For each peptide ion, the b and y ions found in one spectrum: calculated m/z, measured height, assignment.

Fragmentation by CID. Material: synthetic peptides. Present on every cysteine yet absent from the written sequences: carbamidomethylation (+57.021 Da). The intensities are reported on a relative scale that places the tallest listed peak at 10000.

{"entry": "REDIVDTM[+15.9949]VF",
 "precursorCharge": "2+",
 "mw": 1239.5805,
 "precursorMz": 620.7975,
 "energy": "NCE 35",
 "data": {"265.1547": [900, "y2"],"401.1779": [100, "b3"],"412.1901": [400, "y3"],"488.7238": [3701, "b8²⁺"],"513.2377": [500, "y4"],"514.2620": [1000, "b4"],"538.2581": [10000, "b9²⁺"],"613.3304": [1899, "b5"],"628.2647": [100, "y5"],"727.3331": [500, "y6"],"728.3574": [1000, "b6"],"829.4050": [700, "b7"],"976.4404": [4600, "b8"],"1075.5088": [1400, "b9"]}}

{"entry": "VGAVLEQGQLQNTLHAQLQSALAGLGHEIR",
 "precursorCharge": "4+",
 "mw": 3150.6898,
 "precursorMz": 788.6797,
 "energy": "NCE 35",
 "data": {"288.2030": [952, "y2"],"327.2027": [952, "b4"],"440.2867": [1428, "b5"],"554.3045": [952, "y4"],"567.6445": [476, "y16³⁺"],"569.3293": [952, "b6"],"611.3260": [2380, "y5"],"697.3879": [1428, "b7"],"724.4100": [1428, "y6"],"781.4315": [1428, "y7"],"794.9257": [952, "b15²⁺"],"800.1031": [1428, "y22³⁺"],"819.1104": [10000, "y23³⁺"],"850.9632": [1904, "y16²⁺"],"852.4686": [2380, "y8"],"907.5052": [952, "y17²⁺"],"912.4911": [476, "b27³⁺"],"958.0291": [952, "y18²⁺"],"965.5527": [952, "y9"],"995.5520": [476, "b10"],"999.2073": [1428, "y28³⁺"],"1015.0449": [952, "b19²⁺"],"1079.0798": [952, "y20²⁺"],"1123.6218": [952, "y11"],"1135.6218": [952, "y21²⁺"],"1228.1619": [476, "y23²⁺"]}}

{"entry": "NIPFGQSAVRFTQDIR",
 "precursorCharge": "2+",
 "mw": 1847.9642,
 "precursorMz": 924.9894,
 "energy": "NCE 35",
 "data": {"288.2030": [3401, "y2"],"632.3362": [200, "y5"],"762.8995": [200, "y13²⁺"],"779.4046": [500, "y6"],"781.3915": [500, "b14²⁺"],"811.4259": [1100, "y14²⁺"],"837.9335": [300, "b15²⁺"],"867.9680": [300, "y15²⁺"],"914.4730": [100, "b9"],"1070.5741": [300, "b10"],"1318.6902": [300, "b12"],"1446.7488": [100, "b13"],"1561.7758": [10000, "b14"],"1674.8599": [400, "b15"]}}

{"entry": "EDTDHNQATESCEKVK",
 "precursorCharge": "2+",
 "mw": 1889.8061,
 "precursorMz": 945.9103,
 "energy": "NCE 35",
 "data": {"374.2762": [435, "y3"],"571.2233": [217, "b10²⁺"],"598.2103": [217, "b5"],"647.3088": [435, "y11²⁺"],"663.3494": [870, "y5"],"694.7546": [217, "b12²⁺"],"712.2533": [652, "b6"],"715.8383": [10000, "y12²⁺"],"750.3815": [2827, "y6"],"773.3517": [870, "y13²⁺"],"823.3234": [4783, "b14²⁺"],"840.3118": [1087, "b7"],"872.8576": [5869, "b15²⁺"],"879.4241": [870, "y7"],"881.3890": [2610, "y15²⁺"],"911.3489": [1522, "b8"],"980.4717": [1305, "y8"],"1012.3967": [435, "b9"],"1051.5088": [1957, "y9"],"1141.4392": [1740, "b10"],"1179.5674": [652, "y10"],"1228.4713": [870, "b11"],"1293.6104": [2174, "y11"],"1517.5446": [870, "b13"]}}

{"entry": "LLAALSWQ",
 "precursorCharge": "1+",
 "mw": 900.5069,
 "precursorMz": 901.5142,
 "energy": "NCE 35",
 "data": {"298.2125": [312, "b3"],"333.1557": [1094, "y2"],"369.2496": [2969, "b4"],"420.1878": [1250, "y3"],"482.3337": [4688, "b5"],"533.2719": [2344, "y4"],"569.3657": [4375, "b6"],"604.3090": [2344, "y5"],"675.3461": [3281, "y6"],"755.4450": [10000, "b7"],"788.4301": [1250, "y7"]}}

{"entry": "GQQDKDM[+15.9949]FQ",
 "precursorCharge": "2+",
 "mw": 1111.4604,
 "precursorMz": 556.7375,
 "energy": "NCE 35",
 "data": {"186.0873": [1632, "b2"],"279.1375": [408, "b5²⁺"],"294.1448": [3469, "y2"],"314.1459": [1021, "b3"],"336.6510": [408, "b6²⁺"],"342.6547": [408, "y5²⁺"],"400.1682": [1021, "y6²⁺"],"410.1687": [2449, "b7²⁺"],"429.1729": [1837, "b4"],"441.1802": [1837, "y3"],"464.1975": [7349, "y7²⁺"],"483.7029": [8369, "b8²⁺"],"528.2267": [5918, "y8²⁺"],"672.2947": [3877, "b6"],"684.3021": [3877, "y5"],"799.3291": [4695, "y6"],"819.3301": [5103, "b7"],"927.3876": [6733, "y7"],"966.3986": [10000, "b8"]}}

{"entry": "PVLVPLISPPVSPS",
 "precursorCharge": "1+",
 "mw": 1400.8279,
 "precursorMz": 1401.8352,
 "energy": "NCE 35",
 "data": {"409.2809": [300, "b4"],"486.2558": [100, "y5"],"583.3086": [6802, "y6"],"619.4178": [500, "b6"],"670.3406": [1300, "y7"],"732.5018": [2300, "b7"],"783.4247": [300, "y8"],"819.5339": [3601, "b8"],"916.5866": [600, "b9"],"993.5615": [4099, "y10"],"1013.6394": [100, "b10"],"1092.6299": [500, "y11"],"1112.7078": [3401, "b11"],"1199.7399": [10000, "b12"],"1205.7140": [200, "y12"],"1296.7926": [400, "b13"]}}

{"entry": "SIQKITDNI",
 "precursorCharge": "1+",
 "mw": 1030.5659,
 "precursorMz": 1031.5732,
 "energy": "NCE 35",
 "data": {"329.1819": [600, "b3"],"457.2769": [1200, "b4"],"570.3610": [7002, "b5"],"671.4086": [1700, "b6"],"703.3985": [2100, "y6"],"786.4356": [10000, "b7"],"831.4570": [1100, "y7"],"900.4785": [2800, "b8"]}}